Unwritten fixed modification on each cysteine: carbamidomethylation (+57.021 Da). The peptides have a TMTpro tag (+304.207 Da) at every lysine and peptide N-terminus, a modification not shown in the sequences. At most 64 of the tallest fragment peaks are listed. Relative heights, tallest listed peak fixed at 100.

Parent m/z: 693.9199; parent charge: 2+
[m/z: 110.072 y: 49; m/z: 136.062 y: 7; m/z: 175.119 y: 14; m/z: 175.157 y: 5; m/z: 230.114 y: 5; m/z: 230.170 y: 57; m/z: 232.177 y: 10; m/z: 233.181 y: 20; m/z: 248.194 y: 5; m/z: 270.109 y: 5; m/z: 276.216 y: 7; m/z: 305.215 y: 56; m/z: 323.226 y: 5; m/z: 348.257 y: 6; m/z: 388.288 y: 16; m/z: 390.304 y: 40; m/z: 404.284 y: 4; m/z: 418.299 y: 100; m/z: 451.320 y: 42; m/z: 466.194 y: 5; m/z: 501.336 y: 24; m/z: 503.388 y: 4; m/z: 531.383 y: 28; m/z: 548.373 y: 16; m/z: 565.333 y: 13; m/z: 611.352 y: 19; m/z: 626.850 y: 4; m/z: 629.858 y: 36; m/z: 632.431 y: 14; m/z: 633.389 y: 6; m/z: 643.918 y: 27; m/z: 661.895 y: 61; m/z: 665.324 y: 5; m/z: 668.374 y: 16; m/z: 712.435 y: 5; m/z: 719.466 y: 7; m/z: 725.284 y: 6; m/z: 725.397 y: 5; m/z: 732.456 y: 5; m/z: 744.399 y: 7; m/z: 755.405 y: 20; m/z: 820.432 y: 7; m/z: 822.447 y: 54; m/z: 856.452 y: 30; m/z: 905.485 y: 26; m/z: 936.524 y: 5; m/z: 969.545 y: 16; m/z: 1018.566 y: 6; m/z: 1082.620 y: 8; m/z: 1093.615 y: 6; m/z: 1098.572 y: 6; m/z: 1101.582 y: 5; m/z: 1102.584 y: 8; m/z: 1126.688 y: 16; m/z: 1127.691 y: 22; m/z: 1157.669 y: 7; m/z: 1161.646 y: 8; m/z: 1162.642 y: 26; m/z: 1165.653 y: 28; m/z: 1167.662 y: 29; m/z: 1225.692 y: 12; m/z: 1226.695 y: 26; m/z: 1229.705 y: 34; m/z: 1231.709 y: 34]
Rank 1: LITSGCK 99%
Calculated monoisotopic mass: 1385.8198 Da | Matched intensity: 33% | Cleavages seen: 6 of 6 | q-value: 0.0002 | Organism: Homo sapiens | Precursor neutral mass: 1385.825 Da | Order not shown by the fragments: none
Annotated peaks:
[m/z: 110.072 y: 49 ann: ?; m/z: 136.062 y: 7 ann: ?; m/z: 175.119 y: 14 ann: ?; m/z: 175.157 y: 5 ann: ?; m/z: 230.114 y: 5 ann: ?; m/z: 230.170 y: 57 ann: ?; m/z: 232.177 y: 10 ann: ?; m/z: 233.181 y: 20 ann: ?; m/z: 248.194 y: 5 ann: ?; m/z: 270.109 y: 5 ann: ?; m/z: 276.216 y: 7 ann: ?; m/z: 305.215 y: 56 ann: tag ion; m/z: 323.226 y: 5 ann: ?; m/z: 348.257 y: 6 ann: ?; m/z: 388.288 y: 16 ann: ?; m/z: 390.304 y: 40 ann: a1; m/z: 404.284 y: 4 ann: ?; m/z: 418.299 y: 100 ann: b1; m/z: 451.320 y: 42 ann: y1; m/z: 466.194 y: 5 ann: ?; m/z: 501.336 y: 24 ann: ?; m/z: 503.388 y: 4 ann: a2; m/z: 531.383 y: 28 ann: b2; m/z: 548.373 y: 16 ann: ?; m/z: 565.333 y: 13 ann: ?; m/z: 611.352 y: 19 ann: y2; m/z: 626.850 y: 4 ann: ?; m/z: 629.858 y: 36 ann: ?; m/z: 632.431 y: 14 ann: b3; m/z: 633.389 y: 6 ann: ?; m/z: 643.918 y: 27 ann: ?; m/z: 661.895 y: 61 ann: ?; m/z: 665.324 y: 5 ann: ?; m/z: 668.374 y: 16 ann: y3; m/z: 712.435 y: 5 ann: ?; m/z: 719.466 y: 7 ann: b4; m/z: 725.284 y: 6 ann: ?; m/z: 725.397 y: 5 ann: ?; m/z: 732.456 y: 5 ann: ?; m/z: 744.399 y: 7 ann: ?; m/z: 755.405 y: 20 ann: y4; m/z: 820.432 y: 7 ann: ?; m/z: 822.447 y: 54 ann: ?; m/z: 856.452 y: 30 ann: y5; m/z: 905.485 y: 26 ann: ?; m/z: 936.524 y: 5 ann: b6; m/z: 969.545 y: 16 ann: y6; m/z: 1018.566 y: 6 ann: ?; m/z: 1082.620 y: 8 ann: ?; m/z: 1093.615 y: 6 ann: ?; m/z: 1098.572 y: 6 ann: ?; m/z: 1101.582 y: 5 ann: ?; m/z: 1102.584 y: 8 ann: ?; m/z: 1126.688 y: 16 ann: ?; m/z: 1127.691 y: 22 ann: ?; m/z: 1157.669 y: 7 ann: ?; m/z: 1161.646 y: 8 ann: ?; m/z: 1162.642 y: 26 ann: ?; m/z: 1165.653 y: 28 ann: ?; m/z: 1167.662 y: 29 ann: ?; m/z: 1225.692 y: 12 ann: ?; m/z: 1226.695 y: 26 ann: ?; m/z: 1229.705 y: 34 ann: ?; m/z: 1231.709 y: 34 ann: ?]

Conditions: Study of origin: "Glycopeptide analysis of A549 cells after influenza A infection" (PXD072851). Host proteins cross-linked to influenza A haemagglutinin were knocked down by siRNA in A549 cells, and the effect on the host proteome and on haemagglutinin glycosylation after infection was measured. Full proteome and glycopeptide-enriched samples were TMT-labelled, pooled and pre-fractionated before LC-MS/MS; these runs are full-proteome fractions of one TMT set. The sample: organism: Homo sapiens; influenza A virus; strain: A549; material: cells; fraction: F13. enzyme=trypsin. For these spectra the fragmentation method was HCD.